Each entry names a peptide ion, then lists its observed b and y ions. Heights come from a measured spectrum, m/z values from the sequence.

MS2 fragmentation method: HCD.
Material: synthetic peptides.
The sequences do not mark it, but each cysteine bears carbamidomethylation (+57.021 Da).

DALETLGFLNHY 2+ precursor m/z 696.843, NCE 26
BEGIN PEAKS
- 750.357 ... 100 (y6)
- 964.489 ... 64 (y8)
- 1093.531 ... 42 (y9)
- 863.441 ... 35 (y7)
- 300.155 ... 32 (b3)
- 187.071 ... 22 (b2)
- 693.336 ... 19 (y5)
- 530.246 ... 18 (b5)
- 429.198 ... 17 (b4)
- 546.267 ... 17 (y4)
- 433.183 ... 12 (y3)
- 319.140 ... 9 (y2)
- 603.811 ... 8 (y10²⁺)
- 643.330 ... 8 (b6)
- 1206.615 ... 6 (y10)
- 182.081 ... 5 (y1)
- 700.351 ... 5 (b7)
- 547.269 ... 4 (y9²⁺)
- 847.420 ... 4 (b8)
- 960.504 ... 1 (b9)
END PEAKS

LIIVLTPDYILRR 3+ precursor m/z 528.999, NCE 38
BEGIN PEAKS
- 679.911 ... 100 (y11²⁺)
- 623.369 ... 75 (y10²⁺)
- 360.729 ... 72 (y5²⁺)
- 227.175 ... 70 (b2)
- 466.769 ... 68 (y7²⁺)
- 573.835 ... 67 (y9²⁺)
- 175.119 ... 37 (y1)
- 517.293 ... 32 (y8²⁺)
- 932.531 ... 23 (y7)
- 720.452 ... 17 (y5)
- 340.259 ... 10 (b3)
- 736.453 ... 8 (y12²⁺)
- 1033.579 ... 6 (y8)
- 1146.663 ... 5 (y9)
- 444.304 ... 4 (y3)
- 418.243 ... 3 (y6²⁺)
- 557.388 ... 3 (y4)
- 331.220 ... 2 (y2)
- 439.328 ... 2 (b4)
- 835.478 ... 2 (y6)
END PEAKS

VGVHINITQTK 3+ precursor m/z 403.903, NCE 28
BEGIN PEAKS
- 555.817 ... 100 (y10²⁺)
- 477.772 ... 57 (y8²⁺)
- 704.394 ... 25 (y6)
- 817.478 ... 24 (y7)
- 477.267 ... 19 (y4)
- 248.160 ... 10 (y2)
- 527.306 ... 9 (y9²⁺)
- 620.352 ... 8 (b6)
- 147.113 ... 7 (y1)
- 590.351 ... 7 (y5)
- 393.224 ... 5 (b4)
- 954.537 ... 5 (y8)
- 157.097 ... 3 (b2)
- 376.219 ... 3 (y3)
- 310.679 ... 1 (b6²⁺)
- 733.436 ... 1 (b7)
END PEAKS

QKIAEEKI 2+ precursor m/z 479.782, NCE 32
BEGIN PEAKS
- 702.403 ... 100 (y6)
- 699.367 ... 98 (b6)
- 260.197 ... 83 (y2)
- 589.319 ... 72 (y5)
- 132.102 ... 61 (y1)
- 389.239 ... 52 (y3)
- 570.325 ... 52 (b5)
- 370.245 ... 50 (b3)
- 257.161 ... 28 (b2)
- 441.282 ... 22 (b4)
END PEAKS

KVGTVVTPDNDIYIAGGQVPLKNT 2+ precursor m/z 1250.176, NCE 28
BEGIN PEAKS
- 572.340 ... 100 (y5)
- 685.424 ... 58 (b7)
- 584.377 ... 35 (b6)
- 984.547 ... 20 (y10)
- 362.203 ... 17 (y3)
- 1190.647 ... 17 (b23²⁺)
- 485.308 ... 16 (b5)
- 897.504 ... 16 (b9)
- 913.510 ... 16 (y9)
- 671.409 ... 10 (y6)
- 1126.574 ... 10 (b11)
- 1097.631 ... 9 (y11)
- 1239.658 ... 7 (b12)
- 964.510 ... 6 (b19²⁺)
- 1260.695 ... 6 (y12)
- 1373.779 ... 6 (y13)
- 386.240 ... 4 (b4)
- 856.489 ... 4 (y8)
- 914.976 ... 4 (b18²⁺)
- 1402.721 ... 4 (b13)
- 793.925 ... 3 (b15²⁺)
- 907.968 ... 3 (y17²⁺)
- 1136.595 ... 3 (y22²⁺)
- 1515.805 ... 3 (b14)
- 285.192 ... 2 (b3)
- 475.287 ... 2 (y4)
- 701.864 ... 2 (b13²⁺)
- 758.406 ... 2 (b14²⁺)
- 782.477 ... 2 (b8)
- 1011.547 ... 2 (b10)
- 1133.626 ... 2 (b22²⁺)
END PEAKS

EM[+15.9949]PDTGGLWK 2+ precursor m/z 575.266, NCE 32
BEGIN PEAKS
- 873.446 ... 100 (y8)
- 437.227 ... 38 (y8²⁺)
- 661.367 ... 28 (y6)
- 277.085 ... 17 (b2)
- 776.394 ... 13 (y7)
- 333.192 ... 12 (y2)
- 560.319 ... 9 (y5)
- 147.113 ... 6 (y1)
- 446.276 ... 3 (y3)
- 503.298 ... 3 (y4)
- 510.745 ... 2 (y9²⁺)
END PEAKS

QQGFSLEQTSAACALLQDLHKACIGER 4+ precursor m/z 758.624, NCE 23
BEGIN PEAKS
- 892.451 ... 100 (y15²⁺)
- 927.969 ... 100 (y16²⁺)
- 1007.004 ... 83 (y18²⁺)
- 963.488 ... 67 (y17²⁺)
- 720.375 ... 50 (y12²⁺)
- 776.917 ... 50 (y13²⁺)
- 812.435 ... 50 (y14²⁺)
- 857.760 ... 50 (y23³⁺)
- 1057.528 ... 50 (y19²⁺)
- 748.040 ... 33 (y20³⁺)
- 791.055 ... 33 (y21³⁺)
- 925.790 ... 33 (y25³⁺)
- 661.330 ... 17 (b6)
- 663.833 ... 17 (y11²⁺)
- 671.672 ... 17 (y18³⁺)
- 790.373 ... 17 (b7)
- 828.749 ... 17 (y22³⁺)
- 1121.557 ... 17 (y20²⁺)
END PEAKS

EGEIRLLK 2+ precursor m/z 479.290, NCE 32
BEGIN PEAKS
- 147.113 ... 100 (y1)
- 811.467 ... 56 (b7)
- 642.466 ... 47 (y5)
- 828.530 ... 40 (y7)
- 414.769 ... 39 (y7²⁺)
- 529.382 ... 36 (y4)
- 698.383 ... 29 (b6)
- 260.197 ... 27 (y2)
- 771.509 ... 24 (y6)
- 585.299 ... 21 (b5)
- 187.071 ... 15 (b2)
- 321.737 ... 14 (y5²⁺)
- 316.114 ... 11 (b3)
- 373.281 ... 10 (y3)
- 386.258 ... 7 (y6²⁺)
- 349.695 ... 3 (b6²⁺)
END PEAKS

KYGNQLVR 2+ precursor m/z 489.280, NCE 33
BEGIN PEAKS
- 849.458 ... 100 (y7)
- 686.394 ... 81 (y6)
- 175.119 ... 11 (y1)
- 629.373 ... 6 (y5)
- 515.330 ... 5 (y4)
- 387.271 ... 4 (y3)
- 274.187 ... 3 (y2)
- 292.166 ... 3 (b2)
- 704.373 ... 2 (b6)
- 591.289 ... 1 (b5)
- 803.441 ... 1 (b7)
END PEAKS

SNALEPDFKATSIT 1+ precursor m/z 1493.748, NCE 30
BEGIN PEAKS
- 979.509 ... 100 (y9)
- 1073.526 ... 52 (b10)
- 767.430 ... 40 (y7)
- 1174.574 ... 34 (b11)
- 620.361 ... 33 (y6)
- 273.119 ... 28 (b3)
- 874.394 ... 22 (b8)
- 515.246 ... 20 (b5)
- 1374.690 ... 20 (b13)
- 386.203 ... 18 (b4)
- 1261.606 ... 17 (b12)
- 202.082 ... 15 (b2)
- 1108.552 ... 9 (y10)
- 1002.489 ... 8 (b9)
- 1292.673 ... 5 (y12)
END PEAKS

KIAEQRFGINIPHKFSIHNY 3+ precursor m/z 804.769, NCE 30
BEGIN PEAKS
- 579.325 ... 100 (b10²⁺)
- 182.081 ... 73 (y1)
- 635.867 ... 73 (b11²⁺)
- 1142.574 ... 73 (y9)
- 571.791 ... 68 (y9²⁺)
- 296.124 ... 41 (y2)
- 433.183 ... 41 (y3)
- 816.970 ... 41 (b14²⁺)
- 1059.092 ... 41 (b18²⁺)
- 1270.727 ... 36 (b11)
- 522.303 ... 32 (b9²⁺)
- 1086.061 ... 32 (y18²⁺)
- 780.367 ... 27 (y6)
- 908.462 ... 27 (y7)
- 1157.643 ... 27 (b10)
- 752.923 ... 23 (b13²⁺)
- 990.562 ... 23 (b17²⁺)
- 1050.542 ... 23 (y17²⁺)
- 242.186 ... 18 (b2)
- 633.299 ... 14 (y5)
- 684.393 ... 14 (b12²⁺)
- 313.223 ... 9 (b3)
- 523.264 ... 9 (y8²⁺)
- 934.021 ... 9 (b16²⁺)
- 986.021 ... 9 (y16²⁺)
END PEAKS

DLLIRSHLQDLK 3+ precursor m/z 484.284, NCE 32
BEGIN PEAKS
- 611.867 ... 100 (y10²⁺)
- 260.197 ... 73 (y2)
- 596.328 ... 44 (b10²⁺)
- 555.325 ... 42 (y9²⁺)
- 147.113 ... 34 (y1)
- 229.118 ... 34 (b2)
- 538.814 ... 27 (b9²⁺)
- 835.478 ... 15 (b7)
- 418.243 ... 11 (b7²⁺)
- 616.366 ... 10 (y5)
- 375.224 ... 8 (y3)
- 498.783 ... 8 (y8²⁺)
- 503.282 ... 8 (y4)
- 342.202 ... 7 (b3)
- 474.785 ... 7 (b8²⁺)
- 611.388 ... 4 (b5)
- 698.420 ... 4 (b6)
- 948.562 ... 4 (b8)
- 1076.621 ... 4 (b9)
- 668.409 ... 3 (y11²⁺)
- 840.457 ... 3 (y7)
END PEAKS

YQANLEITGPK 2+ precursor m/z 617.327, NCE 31
BEGIN PEAKS
- 942.525 ... 100 (y9)
- 292.129 ... 47 (b2)
- 871.488 ... 25 (y8)
- 402.235 ... 21 (y4)
- 644.361 ... 19 (y6)
- 301.187 ... 16 (y3)
- 515.319 ... 13 (y5)
- 757.445 ... 13 (y7)
- 363.166 ... 8 (b3)
- 244.166 ... 5 (y2)
- 1070.584 ... 4 (y10)
- 477.209 ... 2 (b4)
- 535.796 ... 2 (y10²⁺)
- 147.113 ... 1 (y1)
- 590.293 ... 1 (b5)
END PEAKS